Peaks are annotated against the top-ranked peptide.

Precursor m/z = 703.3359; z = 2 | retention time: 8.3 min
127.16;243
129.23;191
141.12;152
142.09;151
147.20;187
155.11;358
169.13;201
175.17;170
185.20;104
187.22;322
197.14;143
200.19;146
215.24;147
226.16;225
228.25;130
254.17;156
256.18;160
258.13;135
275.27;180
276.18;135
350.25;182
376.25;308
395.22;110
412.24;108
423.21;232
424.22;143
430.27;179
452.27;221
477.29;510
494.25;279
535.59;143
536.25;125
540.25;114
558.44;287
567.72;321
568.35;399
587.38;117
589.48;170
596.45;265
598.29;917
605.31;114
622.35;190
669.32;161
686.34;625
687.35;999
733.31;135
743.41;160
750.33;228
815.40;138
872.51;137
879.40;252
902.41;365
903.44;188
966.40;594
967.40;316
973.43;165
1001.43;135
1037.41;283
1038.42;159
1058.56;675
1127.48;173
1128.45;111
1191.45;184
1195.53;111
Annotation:
ion	m/z
y1 +K	147.20
y2 +E	276.18
y3 +M(ox)	423.21
y4 +A	494.25
y5 +Q	622.35
y6 +Q	750.33
y7 +E	879.40
y8 +S	966.40
y9 +A	1037.41
y10^2+ +P	567.72
y11 +G	1191.45
y11^2+	596.45
b2 +LT	215.24
y2-H2O	258.13
y5-NH3	605.31
y6-NH3	733.31
b2-H2O	197.14
b3-H2O	254.17
a2	187.22
a5	412.24
y8 isotope	967.40
y9 isotope	1038.42
First choice: LTGPASEQQAM(ox)EK
Estimated probability: 99%
Competing matches: none close
Mods: oxidation on M11
Elemental formula: C57H96N16O23S
Theoretical neutral mass: 1404.6555 Da
Matched intensity: 32%
Order not fixed by the main ion series: L1-T2

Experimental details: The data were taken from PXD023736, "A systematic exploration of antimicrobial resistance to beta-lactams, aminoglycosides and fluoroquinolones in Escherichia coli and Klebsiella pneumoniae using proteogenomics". The sample is from Escherichia coli. Sample details: material: cell pellet; medium: Mueller-Hinton II broth; time: overnight culture. Proteins were proteolysed with trypsin. The measurements used Orbitrap Fusion Lumos as the mass spectrometer and HCD for fragmentation. MS2 resolution: low (0.5 m/z tolerance).